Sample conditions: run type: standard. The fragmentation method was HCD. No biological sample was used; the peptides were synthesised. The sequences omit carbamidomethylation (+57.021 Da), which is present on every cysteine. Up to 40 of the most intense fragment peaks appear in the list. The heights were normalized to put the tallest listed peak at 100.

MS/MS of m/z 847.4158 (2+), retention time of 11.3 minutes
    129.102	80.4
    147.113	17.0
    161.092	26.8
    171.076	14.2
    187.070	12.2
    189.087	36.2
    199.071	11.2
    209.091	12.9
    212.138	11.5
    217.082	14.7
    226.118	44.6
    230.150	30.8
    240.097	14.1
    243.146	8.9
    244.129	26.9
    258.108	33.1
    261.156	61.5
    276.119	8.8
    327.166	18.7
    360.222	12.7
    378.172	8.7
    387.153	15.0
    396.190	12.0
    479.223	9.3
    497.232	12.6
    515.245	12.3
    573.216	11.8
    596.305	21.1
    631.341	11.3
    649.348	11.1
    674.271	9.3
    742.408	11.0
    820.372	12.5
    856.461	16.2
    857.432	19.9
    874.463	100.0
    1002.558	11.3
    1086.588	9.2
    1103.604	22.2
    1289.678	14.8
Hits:
1) TSSEGETKPQTSTVNK - 99%
Mods: none; Monoisotopic mass: 1692.8166 Da; Mass error: +0.3 ppm; Matched intensity: 85%; Cleavages seen: 10 of 15; Order not fixed by the main ion series: T1-S2, G5-E6, P9-Q10, T11-T13
Assigned peaks: 129.102 [y1-H2O] | 147.113 [y1] | 161.092 [a2] | 171.076 [b2-H2O] | 187.070 [internal EG] | 189.087 [b2] | 199.071 [internal SE-H2O] | 212.138 [internal TK-H2O] | 217.082 [internal SE] | 226.118 [internal PQ] | 230.150 [internal TK] | 243.146 [y2-H2O] | 244.129 [y2-NH3] | 258.108 [b3-H2O] | 261.156 [y2] | 276.119 [b3] | 327.166 [internal PQT] | 360.222 [y3] | 387.153 [b4-H2O] | 515.245 [internal PQTST] | 573.216 [b6-H2O] | 631.341 [y6-H2O] | 649.348 [y6] | 820.372 [b8] | 857.432 [y8-NH3] | 874.463 [y8] | 1002.558 [y9] | 1086.588 [y10-NH3] | 1103.604 [y10] | 1289.678 [y12]